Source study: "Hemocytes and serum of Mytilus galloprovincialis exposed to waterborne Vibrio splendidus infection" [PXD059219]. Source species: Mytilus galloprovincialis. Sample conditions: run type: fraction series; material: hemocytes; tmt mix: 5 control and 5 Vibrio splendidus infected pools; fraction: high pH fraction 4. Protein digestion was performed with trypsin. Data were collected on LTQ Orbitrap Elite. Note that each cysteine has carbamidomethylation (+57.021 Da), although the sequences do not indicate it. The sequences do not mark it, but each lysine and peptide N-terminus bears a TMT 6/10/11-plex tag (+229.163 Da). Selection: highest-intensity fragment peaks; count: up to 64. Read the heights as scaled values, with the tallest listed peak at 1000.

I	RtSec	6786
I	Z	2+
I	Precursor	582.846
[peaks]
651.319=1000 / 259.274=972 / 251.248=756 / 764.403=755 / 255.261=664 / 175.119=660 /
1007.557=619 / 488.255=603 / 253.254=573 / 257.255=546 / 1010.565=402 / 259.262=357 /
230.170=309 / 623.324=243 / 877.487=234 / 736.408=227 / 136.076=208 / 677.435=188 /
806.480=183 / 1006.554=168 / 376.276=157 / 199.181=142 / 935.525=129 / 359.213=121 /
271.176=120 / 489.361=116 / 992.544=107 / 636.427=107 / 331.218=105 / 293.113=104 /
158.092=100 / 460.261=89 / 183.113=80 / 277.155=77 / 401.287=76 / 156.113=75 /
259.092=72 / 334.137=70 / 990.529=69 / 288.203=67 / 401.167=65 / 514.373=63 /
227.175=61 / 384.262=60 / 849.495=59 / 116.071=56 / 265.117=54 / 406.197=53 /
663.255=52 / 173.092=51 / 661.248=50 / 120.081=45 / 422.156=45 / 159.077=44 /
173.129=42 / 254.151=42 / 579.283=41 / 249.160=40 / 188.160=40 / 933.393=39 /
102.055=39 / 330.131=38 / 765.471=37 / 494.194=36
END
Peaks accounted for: y1+ 175.119 | y2+ 288.203 | y3+ 401.287 | y4+ 514.373 | y5+ 677.435 | y6+ 806.480 | b1+ 359.213 | b2+ 488.255 | b3+ 651.319 | b4+ 764.403 | b5+ 877.487 | y1-NH3+ 158.092 | y2-NH3+ 271.176 | y3-NH3+ 384.262 | a1+ 331.218 | a2+ 460.261 | a3+ 623.324 | a4+ 736.408 | a5+ 849.495 | internal-EYL 406.197 | immonium E 102.055 | immonium Y 136.076 | tag ion 230.170
Leading candidate: EEYLLIR (almost certain)
Share of listed intensity explained: 43%
Backbone bonds with an ion: 6 of 6
Source protein: Ras GTPase-activating-like protein IQGAP1 (MGAL_10B071058, A0A8B6EJ05)
Measured neutral mass: 1163.677 Da
Stretches of unproven order: none